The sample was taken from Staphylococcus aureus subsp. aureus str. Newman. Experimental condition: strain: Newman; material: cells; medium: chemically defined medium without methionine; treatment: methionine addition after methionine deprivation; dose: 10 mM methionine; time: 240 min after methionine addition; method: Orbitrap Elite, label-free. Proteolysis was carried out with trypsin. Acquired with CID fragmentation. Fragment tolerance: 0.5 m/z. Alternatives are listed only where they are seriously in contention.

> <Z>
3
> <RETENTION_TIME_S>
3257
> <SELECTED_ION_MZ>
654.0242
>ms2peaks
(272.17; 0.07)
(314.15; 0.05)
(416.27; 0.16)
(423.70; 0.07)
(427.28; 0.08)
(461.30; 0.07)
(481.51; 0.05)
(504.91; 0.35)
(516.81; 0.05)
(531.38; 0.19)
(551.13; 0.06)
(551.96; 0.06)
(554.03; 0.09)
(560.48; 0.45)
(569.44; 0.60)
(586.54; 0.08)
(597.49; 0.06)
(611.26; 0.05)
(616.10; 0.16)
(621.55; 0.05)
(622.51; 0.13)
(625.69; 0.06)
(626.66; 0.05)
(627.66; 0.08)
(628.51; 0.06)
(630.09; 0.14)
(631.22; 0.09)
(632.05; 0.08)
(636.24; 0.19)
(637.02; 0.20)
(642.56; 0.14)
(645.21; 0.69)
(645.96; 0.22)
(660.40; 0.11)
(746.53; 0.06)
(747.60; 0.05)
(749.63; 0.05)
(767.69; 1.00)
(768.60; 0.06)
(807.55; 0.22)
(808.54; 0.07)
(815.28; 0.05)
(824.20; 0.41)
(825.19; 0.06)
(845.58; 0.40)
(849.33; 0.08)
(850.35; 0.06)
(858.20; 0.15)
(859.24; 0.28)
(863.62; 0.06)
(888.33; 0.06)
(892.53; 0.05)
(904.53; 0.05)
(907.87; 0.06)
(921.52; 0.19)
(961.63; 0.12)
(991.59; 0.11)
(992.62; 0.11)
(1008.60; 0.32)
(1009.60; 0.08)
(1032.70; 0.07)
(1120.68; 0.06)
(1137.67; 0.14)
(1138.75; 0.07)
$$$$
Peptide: DKATQLGTIAN[Deamidated]ETIKEVK
Certainty: 0.75
Close rivals: none
Measured neutral mass: 1959.051 Da
Marked peaks: 416.27 b4; 481.51 y8++; 516.81 y9++; 622.51 b12++; 858.20 b16++; 859.24 y16++; 961.63 y8; 1032.70 y9